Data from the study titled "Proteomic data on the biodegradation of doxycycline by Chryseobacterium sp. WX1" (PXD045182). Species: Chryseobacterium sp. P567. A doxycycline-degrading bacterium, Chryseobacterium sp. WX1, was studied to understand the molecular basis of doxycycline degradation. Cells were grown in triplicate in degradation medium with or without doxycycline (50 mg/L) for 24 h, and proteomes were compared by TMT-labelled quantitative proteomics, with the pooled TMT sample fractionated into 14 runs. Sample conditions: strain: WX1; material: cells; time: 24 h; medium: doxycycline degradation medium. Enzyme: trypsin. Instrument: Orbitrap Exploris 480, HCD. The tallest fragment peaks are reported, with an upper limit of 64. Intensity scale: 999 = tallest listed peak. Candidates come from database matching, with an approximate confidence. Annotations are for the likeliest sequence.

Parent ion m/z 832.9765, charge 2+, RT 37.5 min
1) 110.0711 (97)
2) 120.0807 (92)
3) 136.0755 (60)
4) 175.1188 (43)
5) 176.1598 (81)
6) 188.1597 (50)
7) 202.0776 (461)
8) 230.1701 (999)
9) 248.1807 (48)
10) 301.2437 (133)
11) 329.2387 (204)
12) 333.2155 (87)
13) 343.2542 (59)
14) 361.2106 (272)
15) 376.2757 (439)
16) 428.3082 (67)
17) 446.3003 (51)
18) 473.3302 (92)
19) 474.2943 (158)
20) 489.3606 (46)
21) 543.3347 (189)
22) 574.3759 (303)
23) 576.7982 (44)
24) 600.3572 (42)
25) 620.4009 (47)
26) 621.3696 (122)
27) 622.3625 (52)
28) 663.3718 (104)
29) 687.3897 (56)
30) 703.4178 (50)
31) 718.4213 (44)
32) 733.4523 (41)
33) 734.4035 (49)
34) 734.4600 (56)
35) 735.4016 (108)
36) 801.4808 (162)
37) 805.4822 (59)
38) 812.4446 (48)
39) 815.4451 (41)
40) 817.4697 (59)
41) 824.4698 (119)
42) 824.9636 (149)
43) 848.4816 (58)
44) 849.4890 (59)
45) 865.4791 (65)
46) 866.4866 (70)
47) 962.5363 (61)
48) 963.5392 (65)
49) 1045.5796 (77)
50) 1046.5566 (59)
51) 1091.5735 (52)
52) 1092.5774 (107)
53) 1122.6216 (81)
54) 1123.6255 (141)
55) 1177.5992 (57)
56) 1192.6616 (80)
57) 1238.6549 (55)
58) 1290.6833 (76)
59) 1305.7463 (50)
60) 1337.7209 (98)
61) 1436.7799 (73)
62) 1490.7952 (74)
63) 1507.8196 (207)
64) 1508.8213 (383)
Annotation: 230.17 is whole tag; 376.28 is y(1); 329.24 is b(1); 543.33 is b(3); 301.24 is a(1); 824.47 is precursor-NH3^2+; 1122.62 is y(9); 866.49 is y(6) 13C; 428.31 is b(2); 865.48 is y(6); 687.39 is b(5); 620.40 is y(3); 489.36 is y(2); 600.36 is b(4)
Leading candidate: [TMT6plex]-VVDGSLGGMMLK[TMT6plex]
Probability correct: 99%
Mods: a TMT 6/10/11-plex tag on the N-terminus and a TMT 6/10/11-plex tag on K12
Formula: C67[13C]8H131N15[15N]2O20S2
Mass error: -1.3 ppm
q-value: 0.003
Residues whose order the peaks leave open: G7-M9